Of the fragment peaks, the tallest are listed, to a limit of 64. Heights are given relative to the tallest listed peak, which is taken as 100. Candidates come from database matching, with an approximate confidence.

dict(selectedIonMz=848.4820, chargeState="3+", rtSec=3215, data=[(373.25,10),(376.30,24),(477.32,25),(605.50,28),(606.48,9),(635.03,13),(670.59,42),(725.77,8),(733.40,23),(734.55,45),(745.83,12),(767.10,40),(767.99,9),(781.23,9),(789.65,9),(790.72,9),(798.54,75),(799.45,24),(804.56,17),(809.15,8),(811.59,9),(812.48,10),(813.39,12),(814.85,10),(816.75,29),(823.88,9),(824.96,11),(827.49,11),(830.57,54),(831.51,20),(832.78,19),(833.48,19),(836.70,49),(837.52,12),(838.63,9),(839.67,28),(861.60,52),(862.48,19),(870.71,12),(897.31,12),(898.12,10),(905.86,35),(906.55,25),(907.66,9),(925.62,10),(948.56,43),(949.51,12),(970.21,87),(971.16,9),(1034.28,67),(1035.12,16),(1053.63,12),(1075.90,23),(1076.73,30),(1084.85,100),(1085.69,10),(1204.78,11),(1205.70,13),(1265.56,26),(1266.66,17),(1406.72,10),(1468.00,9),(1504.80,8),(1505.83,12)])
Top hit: K[TMT6plex]AAAQLLQSQAQQSGAQQTK[TMT6plex] 0.85; or [TMT6plex]-KAAAQLLQSQAQQSGAQQTK[TMT6plex] 0.10
Modified residues: a TMT 6/10/11-plex tag on K1 and a TMT 6/10/11-plex tag on K20 | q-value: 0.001
Ions assigned (top candidate): 376.30 y1, 477.32 y2, 605.50 y3, 606.48 y3 M+1, 635.03 b10(2+), 670.59 b11(2+), 733.40 y4, 734.55 b12(2+), 745.83 y12(2+), 789.65 b13-H2O(2+), 798.54 b13(2+), 804.56 y5, 812.48 b6, 861.60 y6, 862.48 y6 M+1, 870.71 b15(2+), 905.86 b16(2+), 925.62 b7, 948.56 y7, 949.51 y7 M+1, 970.21 b17(2+), 1034.28 b18(2+), 1053.63 b8, 1076.73 y8, 1084.85 b19(2+), 1204.78 y9, 1468.00 b12

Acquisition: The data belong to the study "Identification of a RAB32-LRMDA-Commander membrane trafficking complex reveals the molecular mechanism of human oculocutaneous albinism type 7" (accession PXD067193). The sample was obtained from Homo sapiens. The sample: material: GFP-trap pulldown from cultured cells; treatment: GFP-trap pull-down; method: TMT 10plex, high-pH fractionated, SPS-MS3, Proteome Discoverer result file. Peptides were generated by digestion with trypsin. How were the ions fragmented? By CID. Expect fragment mass errors of up to 0.5 m/z.